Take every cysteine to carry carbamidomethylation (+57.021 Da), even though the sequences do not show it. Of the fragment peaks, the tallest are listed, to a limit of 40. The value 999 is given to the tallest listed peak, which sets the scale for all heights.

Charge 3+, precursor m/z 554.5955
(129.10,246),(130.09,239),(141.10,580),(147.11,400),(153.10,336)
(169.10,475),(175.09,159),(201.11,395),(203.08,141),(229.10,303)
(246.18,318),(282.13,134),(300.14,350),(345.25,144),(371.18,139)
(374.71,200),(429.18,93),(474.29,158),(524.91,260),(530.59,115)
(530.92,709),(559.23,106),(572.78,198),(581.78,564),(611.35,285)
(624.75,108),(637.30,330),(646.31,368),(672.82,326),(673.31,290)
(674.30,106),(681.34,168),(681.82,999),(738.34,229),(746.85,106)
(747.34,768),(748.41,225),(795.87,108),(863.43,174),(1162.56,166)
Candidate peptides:
  APMAEGGGQN[Deamidated]HHEVVK 0.95
Modified residues: deamidation on N10; Theoretical neutral mass: 1660.7628 Da; Precursor mass error: +1.2 ppm; Explained intensity: 89%; Measured neutral mass: 1660.765 Da; Order not shown by the fragments: G6-Q9
Annotation:
(129.10,246) "y1-H2O+",(130.09,239) "y1-NH3+",(141.10,580) "a2+",(147.11,400) "y1+",(153.10,336) "unassigned"
(169.10,475) "b2+",(175.09,159) "int(MA-CO)",(201.11,395) "int(PM-CO)",(203.08,141) "int(MA)",(229.10,303) "int(PM)"
(246.18,318) "y2+",(282.13,134) "b3-H2O+",(300.14,350) "b3+",(345.25,144) "y3+",(371.18,139) "b4+"
(374.71,200) "y6++",(429.18,93) "int(PMAE)",(474.29,158) "y4+",(524.91,260) "unassigned",(530.59,115) "unassigned"
(530.92,709) "y15+++",(559.23,106) "unassigned",(572.78,198) "y11-H2O++",(581.78,564) "y11++",(611.35,285) "y5+"
(624.75,108) "unassigned",(637.30,330) "y12-H2O++",(646.31,368) "y12++",(672.82,326) "y13-H2O++",(673.31,290) "y13-NH3++"
(674.30,106) "unassigned",(681.34,168) "unassigned",(681.82,999) "y13++",(738.34,229) "y14-H2O++",(746.85,106) "unassigned"
(747.34,768) "y14++",(748.41,225) "y6+",(795.87,108) "y15++",(863.43,174) "y7+",(1162.56,166) "y11+"

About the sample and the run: Organism of origin: Homo sapiens. The method of fragmentation was HCD.